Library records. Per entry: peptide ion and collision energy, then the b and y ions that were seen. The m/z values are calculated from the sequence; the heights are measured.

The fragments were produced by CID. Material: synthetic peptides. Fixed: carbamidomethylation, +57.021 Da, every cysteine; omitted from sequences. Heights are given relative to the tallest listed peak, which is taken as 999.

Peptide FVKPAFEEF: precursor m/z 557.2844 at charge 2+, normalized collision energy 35
166.086 141 y1
247.144 219 b2
272.168 2 b5(2+)
295.129 97 y2
345.702 9 b6(2+)
375.239 125 b3
410.224 87 b7(2+)
424.171 78 y3
434.216 13 y7(2+)
472.292 6 b4
474.745 999 b8(2+)
483.750 69 y8(2+)
543.329 93 b5
571.240 43 y4
642.277 6 y5
690.397 211 b6
739.330 648 y6
819.440 422 b7
867.425 620 y7
948.483 583 b8
966.493 25 y8

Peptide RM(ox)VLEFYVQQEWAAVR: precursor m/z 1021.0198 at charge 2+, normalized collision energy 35
345.224 54 y3
403.212 47 b3
416.262 38 y4
494.254 29 y8(2+)
516.296 68 b4
543.788 21 y9(2+)
602.341 999 y5
625.320 49 y10(2+)
645.339 271 b5
698.854 46 y11(2+)
720.353 90 b11(2+)
731.383 144 y6
763.375 85 y12(2+)
792.407 129 b6
819.917 54 y13(2+)
848.911 123 b13(2+)
859.442 178 y7
869.452 54 y14(2+)
884.430 165 b14(2+)
933.964 262 b15(2+)
955.471 232 b7
987.501 257 y8
1054.539 155 b8
1086.569 168 y9
1249.632 254 y10
1310.656 50 b10
1396.701 865 y11
1439.699 419 b11
1525.743 81 y12
1625.778 56 b12
1638.828 97 y13
1696.815 73 b13
1737.896 72 y14
1767.852 62 b14
1866.921 329 b15
1884.931 84 y15

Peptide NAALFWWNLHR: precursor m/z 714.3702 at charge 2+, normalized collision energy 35
257.124 284 b3
312.178 175 y2
363.196 5 y5(2+)
370.208 162 b4
425.262 125 y3
456.235 48 y6(2+)
517.277 164 b5
529.770 87 y7(2+)
539.305 364 y4
586.312 395 y8(2+)
621.830 572 y9(2+)
627.314 70 b10(2+)
657.349 415 y10(2+)
703.356 205 b6
725.384 522 y5
889.436 95 b7
911.464 999 y6
1003.478 30 b8
1058.532 980 y7
1116.562 100 b9
1171.616 279 y8
1242.653 68 y9
1253.621 139 b10
1313.690 7 y10

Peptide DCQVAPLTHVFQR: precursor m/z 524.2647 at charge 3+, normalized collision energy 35
175.119 4 y1
225.627 1 y3(2+)
275.161 7 y4(2+)
276.065 220 b2
303.178 5 y2
343.690 13 y5(2+)
404.123 129 b3
450.246 36 y3
499.283 287 y8(2+)
503.192 211 b4
511.740 9 b9(2+)
549.314 24 y4
561.274 6 b10(2+)
574.229 59 b5
584.335 496 y10(2+)
634.808 2 b11(2+)
648.365 999 y11(2+)
671.282 10 b6
686.373 27 y5
728.380 9 y12(2+)
784.366 2 b7
787.421 28 y6
885.413 3 b8
900.505 13 y7
997.558 13 y8
1068.595 4 y9
1121.541 1 b10
1167.663 1 y10

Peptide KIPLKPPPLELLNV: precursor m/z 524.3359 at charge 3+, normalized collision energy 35
170.123 1 b3(2+)
226.665 1 b4(2+)
232.129 85 y2
242.186 31 b2
290.713 41 b5(2+)
339.239 15 b3
345.213 13 y3
387.765 3 b7(2+)
436.292 4 b8(2+)
452.323 23 b4
458.297 6 y4
492.834 7 b9(2+)
557.355 85 b10(2+)
560.342 1 y10(2+)
580.418 9 b5
587.340 1 y5
613.897 334 b11(2+)
616.884 1 y11(2+)
665.411 19 y12(2+)
670.439 467 b12(2+)
677.471 1 b6
700.424 1 y6
721.953 26 y13(2+)
727.461 999 b13(2+)
774.524 1 b7
797.477 1 y7
894.529 1 y8
984.660 1 b9
991.582 8 y9
1113.703 1 b10

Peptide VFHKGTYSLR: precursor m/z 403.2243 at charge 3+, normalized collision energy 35
175.119 9 y1
188.121 3 y3(2+)
247.144 149 b2
256.653 3 b4(2+)
269.653 7 y4(2+)
285.163 37 b5(2+)
288.203 14 y2
320.177 4 y5(2+)
335.687 43 b6(2+)
348.687 3 y6(2+)
375.235 72 y3
384.203 37 b3
412.735 81 y7(2+)
417.219 37 b7(2+)
460.735 7 b8(2+)
481.264 999 y8(2+)
512.298 11 b4
517.277 8 b9(2+)
538.298 53 y4
554.799 651 y9(2+)
569.319 5 b5
639.346 6 y5
670.367 6 b6
696.367 63 y6
824.462 24 y7
833.430 1 b7

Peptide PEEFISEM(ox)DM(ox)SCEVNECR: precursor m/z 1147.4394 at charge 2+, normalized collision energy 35
335.150 99 y2
356.145 149 b3
464.192 126 y3
503.214 331 b4
578.235 748 y4
600.726 6 y9(2+)
616.298 309 b5
658.239 11 y10(2+)
677.304 314 y5
703.330 92 b6
731.757 2 y11(2+)
796.278 28 y12(2+)
806.346 242 y6
832.372 124 b7
839.794 40 y13(2+)
896.336 36 y14(2+)
966.377 301 y7
979.408 88 b8
1034.392 65 y16(2+)
1053.409 481 y8
1094.435 463 b9
1098.913 43 y17(2+)
1200.444 484 y9
1241.470 99 b10
1315.471 325 y10
1328.502 64 b11
1462.507 418 y11
1488.533 58 b12
1591.549 249 y12
1617.575 163 b13
1678.581 999 y13
1716.644 261 b14
1791.665 123 y14
1830.687 82 b15
1938.734 88 y15
1959.729 68 b16

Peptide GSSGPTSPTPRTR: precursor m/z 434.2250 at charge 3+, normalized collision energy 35
145.061 62 b2
175.119 7 y1
232.093 12 b3
265.164 6 y4(2+)
276.167 3 y2
289.114 100 b4
364.214 60 y6(2+)
386.167 798 b5
407.730 86 y7(2+)
458.254 44 y8(2+)
487.215 11 b6
506.780 674 y9(2+)
513.254 3 b11(2+)
535.291 374 y10(2+)
574.247 13 b7
578.807 999 y11(2+)
630.368 1 y5
727.421 2 y6
772.347 1 b9

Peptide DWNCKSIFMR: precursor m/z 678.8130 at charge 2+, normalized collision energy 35
302.114 23 b2
306.159 17 y2
327.176 3 y5(2+)
391.223 16 y6(2+)
396.161 8 b6(2+)
416.156 19 b3
452.703 7 b7(2+)
453.228 67 y3
471.238 38 y7(2+)
526.237 8 b8(2+)
528.260 131 y8(2+)
566.312 53 y4
576.187 30 b4
621.300 999 y9(2+)
653.344 165 y5
704.282 10 b5
781.439 88 y6
791.314 18 b6
904.398 24 b7
941.470 93 y7
1051.467 13 b8
1055.512 41 y8
1182.507 19 b9
1241.592 1 y9

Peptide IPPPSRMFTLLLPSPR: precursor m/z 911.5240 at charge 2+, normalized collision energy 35
272.172 7 y2
308.197 10 b3
359.204 39 y3
405.250 32 b4
456.257 105 y4
492.282 24 b5
514.273 65 b9(2+)
522.316 75 y9(2+)
569.341 64 y5
627.357 119 b11(2+)
648.383 94 b6
682.425 70 y6
709.403 85 y12(2+)
732.426 73 b13(2+)
775.942 305 b14(2+)
779.423 999 b7
795.509 86 y7
806.456 154 y14(2+)
824.468 124 b15(2+)
854.982 332 y15(2+)
896.556 303 y8
926.492 36 b8
1027.539 42 b9
1043.625 76 y9
1140.623 40 b10
1174.665 87 y10
1253.708 96 b11
1330.766 21 y11
1366.792 83 b12
1417.798 7 y12
1463.844 19 b13
1514.851 16 y13
1550.876 19 b14
1611.904 15 y14
1647.929 62 b15